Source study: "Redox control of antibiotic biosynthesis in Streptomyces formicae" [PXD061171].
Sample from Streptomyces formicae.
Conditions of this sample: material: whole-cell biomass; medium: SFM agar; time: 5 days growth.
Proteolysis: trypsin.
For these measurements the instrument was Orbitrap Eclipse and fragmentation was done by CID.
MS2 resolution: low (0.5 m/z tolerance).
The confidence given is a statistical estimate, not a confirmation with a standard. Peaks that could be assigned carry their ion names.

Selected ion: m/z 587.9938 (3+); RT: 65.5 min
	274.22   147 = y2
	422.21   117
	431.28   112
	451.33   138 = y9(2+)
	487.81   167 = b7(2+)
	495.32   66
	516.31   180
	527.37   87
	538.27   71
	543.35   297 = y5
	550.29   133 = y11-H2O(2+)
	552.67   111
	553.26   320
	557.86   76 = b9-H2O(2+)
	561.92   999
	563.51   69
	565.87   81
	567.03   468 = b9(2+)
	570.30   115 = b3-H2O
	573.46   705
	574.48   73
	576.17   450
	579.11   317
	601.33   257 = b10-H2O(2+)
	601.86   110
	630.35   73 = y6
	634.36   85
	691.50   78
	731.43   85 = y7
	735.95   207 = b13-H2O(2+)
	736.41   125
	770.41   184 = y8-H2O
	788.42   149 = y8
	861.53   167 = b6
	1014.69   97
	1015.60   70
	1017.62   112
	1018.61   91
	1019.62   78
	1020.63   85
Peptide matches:
1. (+304.21)-LVAGSELGTSPGDVR (high)
Theoretical neutral mass: 1760.9593 Da
Precursor error: +0.1 ppm
Backbone bonds with an ion: 6 of 14
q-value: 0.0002
From protein: Aspartate-semialdehyde dehydrogenase (asd, A0A291QCR7)
Measured neutral mass: 1760.960 Da
Order not fixed by the main ion series: L1-E6, P11-D13, V14-R15